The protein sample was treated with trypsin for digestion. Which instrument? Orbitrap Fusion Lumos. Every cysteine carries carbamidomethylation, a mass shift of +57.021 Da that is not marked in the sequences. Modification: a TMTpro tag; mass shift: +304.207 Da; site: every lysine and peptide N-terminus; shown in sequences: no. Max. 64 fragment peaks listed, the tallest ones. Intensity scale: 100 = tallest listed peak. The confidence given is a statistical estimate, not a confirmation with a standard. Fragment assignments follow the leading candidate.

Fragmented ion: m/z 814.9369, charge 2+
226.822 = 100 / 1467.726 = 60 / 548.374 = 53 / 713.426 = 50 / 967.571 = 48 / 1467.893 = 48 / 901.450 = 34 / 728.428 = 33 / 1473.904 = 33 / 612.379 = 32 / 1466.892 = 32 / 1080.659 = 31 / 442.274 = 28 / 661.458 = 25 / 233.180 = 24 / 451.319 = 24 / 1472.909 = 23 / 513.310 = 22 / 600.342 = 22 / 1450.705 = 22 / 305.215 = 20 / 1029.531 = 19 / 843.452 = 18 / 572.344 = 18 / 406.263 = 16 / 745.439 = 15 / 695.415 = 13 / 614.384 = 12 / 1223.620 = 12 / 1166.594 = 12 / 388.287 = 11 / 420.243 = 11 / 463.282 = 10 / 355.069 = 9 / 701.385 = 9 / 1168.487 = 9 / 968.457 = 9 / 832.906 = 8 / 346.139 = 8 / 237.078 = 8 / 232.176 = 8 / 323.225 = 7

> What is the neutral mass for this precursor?
Taking the proton mass 1.00728 off the m/z and then multiplying by 2 gives 1627.859 Da.

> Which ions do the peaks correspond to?
b5 901.450, y3 728.428, y1 451.319, b3 600.342, tag ion 305.215, y5 1029.531, y4 843.452, a3 572.344, b1 406.263, y2 614.384, y7 1223.620, y6 1166.594, b2 463.282

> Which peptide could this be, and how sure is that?
TGHWDNYK (99%)

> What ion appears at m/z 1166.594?
m/z 1166.594: y6, the last 6 residues (HWDNYK), charge 1+.

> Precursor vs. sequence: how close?
The computed m/z is 814.9375; the error is therefore -0.7 ppm.

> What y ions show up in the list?
y1, y2, y3, y4, y5, y6 and y7.